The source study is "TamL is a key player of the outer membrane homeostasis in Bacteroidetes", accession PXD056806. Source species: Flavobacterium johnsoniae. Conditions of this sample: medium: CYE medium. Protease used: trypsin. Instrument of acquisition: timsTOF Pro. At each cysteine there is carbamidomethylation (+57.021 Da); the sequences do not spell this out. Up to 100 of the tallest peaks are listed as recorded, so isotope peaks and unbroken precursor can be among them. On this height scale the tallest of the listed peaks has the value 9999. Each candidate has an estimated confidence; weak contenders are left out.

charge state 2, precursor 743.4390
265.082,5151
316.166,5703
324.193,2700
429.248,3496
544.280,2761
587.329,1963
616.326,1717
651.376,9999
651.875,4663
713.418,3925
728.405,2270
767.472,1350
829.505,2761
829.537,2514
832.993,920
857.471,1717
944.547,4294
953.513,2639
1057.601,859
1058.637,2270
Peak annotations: 829.51 -> y8, 944.55 -> y9, 1057.60 -> y10, 651.38 -> y12(2+), 316.17 -> b3, 429.25 -> b4, 728.41 -> b7, 651.88 -> y12(2+) 13C
Candidates, best first:
- AIMIIDALGALKEK [90%]
PTMs: none | Elemental formula: C67H120N16O19S | Calculated mass: 1484.8636 Da | Matched intensity: 53% | Bond coverage: 6 of 13 | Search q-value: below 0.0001 | From protein: ATPase/kinase involved in NAD metabolism-like protein (Fjoh_1586, A5FJJ4) | Location: 176-189 | Protein's organism: Flavobacterium johnsoniae | Observed mass: 1484.863 Da | Residues whose order the peaks leave open: A1-I2, L8-K14